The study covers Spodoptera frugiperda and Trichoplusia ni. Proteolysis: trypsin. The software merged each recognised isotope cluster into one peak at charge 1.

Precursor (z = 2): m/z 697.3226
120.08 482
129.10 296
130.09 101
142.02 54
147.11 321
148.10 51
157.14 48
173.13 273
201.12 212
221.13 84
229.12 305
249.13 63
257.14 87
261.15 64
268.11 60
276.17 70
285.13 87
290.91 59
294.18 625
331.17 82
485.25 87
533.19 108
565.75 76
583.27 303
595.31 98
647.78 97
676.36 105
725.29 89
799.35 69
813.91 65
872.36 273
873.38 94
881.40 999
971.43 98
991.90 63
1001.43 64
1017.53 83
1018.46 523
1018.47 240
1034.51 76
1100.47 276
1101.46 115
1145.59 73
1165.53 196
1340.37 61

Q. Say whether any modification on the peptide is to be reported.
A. The answer is no.

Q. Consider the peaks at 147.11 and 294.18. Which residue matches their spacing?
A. Subtraction gives 147.07, which matches the residue mass of phenylalanine (F) (147.07).

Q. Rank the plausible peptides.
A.
* VEFHGNDTAEFK, 0.99

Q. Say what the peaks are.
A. 147.11 [y1], 294.18 [y2], 595.31 [y5], 881.40 [y8], 1018.46 [y9], 1165.53 [y10], 583.27 [y10(2+)], 647.78 [y11(2+)], 229.12 [b2], 971.43 [b9], 1100.47 [b10], 129.10 [y1-H2O], 130.09 [y1-NH3], 276.17 [y2-H2O], 1001.43 [y9-NH3], 201.12 [a2], 257.14 [internal FH-CO], 285.13 [internal FH], 120.08 [imm. F]